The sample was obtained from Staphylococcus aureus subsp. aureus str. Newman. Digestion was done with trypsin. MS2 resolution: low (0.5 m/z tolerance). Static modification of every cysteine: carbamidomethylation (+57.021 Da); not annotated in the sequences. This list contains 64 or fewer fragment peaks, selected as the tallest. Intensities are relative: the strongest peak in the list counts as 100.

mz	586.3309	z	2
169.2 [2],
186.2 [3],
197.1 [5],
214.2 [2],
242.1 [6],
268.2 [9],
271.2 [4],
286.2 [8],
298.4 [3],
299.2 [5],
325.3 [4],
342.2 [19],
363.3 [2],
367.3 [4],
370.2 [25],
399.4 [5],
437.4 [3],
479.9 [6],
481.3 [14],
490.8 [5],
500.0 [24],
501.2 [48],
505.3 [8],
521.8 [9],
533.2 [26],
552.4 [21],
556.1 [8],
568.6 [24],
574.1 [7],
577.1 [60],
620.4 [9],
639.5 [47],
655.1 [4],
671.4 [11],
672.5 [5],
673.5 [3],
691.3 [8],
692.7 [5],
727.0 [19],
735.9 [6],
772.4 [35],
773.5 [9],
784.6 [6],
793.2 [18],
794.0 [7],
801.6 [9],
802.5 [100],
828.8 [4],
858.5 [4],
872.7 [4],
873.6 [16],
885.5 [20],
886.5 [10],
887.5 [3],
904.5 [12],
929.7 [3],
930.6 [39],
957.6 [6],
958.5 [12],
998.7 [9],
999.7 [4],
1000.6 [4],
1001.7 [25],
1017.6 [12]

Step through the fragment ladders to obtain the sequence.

With m/z 586.3309 and charge 2+, the precursor has a neutral mass of 1170.647 Da.

The y-ion series, read from the C-terminus, with a start of 19.018 (water plus a proton):
y? 268.2: +249.2 = a stretch that the mass alone does not identify
y? 367.3: +99.1 = V
y? 481.3: +114.0 = N
y? 552.4: +71.1 = A
y? 639.5: +87.1 = S
y? 802.5: +163.0 = Y
y? 873.6: +71.1 = A
y? 930.6: +57.0 = G
y? 1001.7: +71.1 = A
Going from the last y ion to the whole peptide (MH+): 170.0 = a gap that fits A + V, or G + L/I (order open)

Starting from a proton (1.007), the b series reads from the N-terminus:
b? 242.1: +241.1 = a gap that fits K/Q + L/I (order open)
b? 299.2: +57.1 = G
b? 370.2: +71.0 = A
b? 533.2: +163.0 = Y
b? 620.4: +87.2 = S
b? 691.3: +70.9 = A
b? 904.5: +213.2 = a gap that fits G + R, or N + V (order open)
b? 1017.6: +113.1 = L/I
Spacing between the final b ion and MH+ minus water: 136.0 = a stretch that the mass alone does not identify

These singly charged ions give only part of the sequence: [gap 170.0]AGAYSANVL[gap 136.0]. Read L as L or I.

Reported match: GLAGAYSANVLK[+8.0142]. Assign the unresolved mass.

170.0: GL, 170.106 by calculation
136.0: K[+8.0142], 136.109 by calculation
Whole peptide: calculated 1170.649 Da, measured 1170.647.

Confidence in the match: confident, 99%
Labelled peaks: 268.2 = y2, 367.3 = y3, 481.3 = y4, 552.4 = y5, 639.5 = y6, 802.5 = y7, 873.6 = y8, 437.4 = y8^2, 930.6 = y9, 1001.7 = y10, 501.2 = y10^2, 242.1 = b3, 299.2 = b4, 370.2 = b5, 533.2 = b6, 620.4 = b7, 691.3 = b8, 904.5 = b10, 1017.6 = b11, 784.6 = y7-H2O, 214.2 = a3, 271.2 = a4, 342.2 = a5, 577.1 = precursor-H2O^2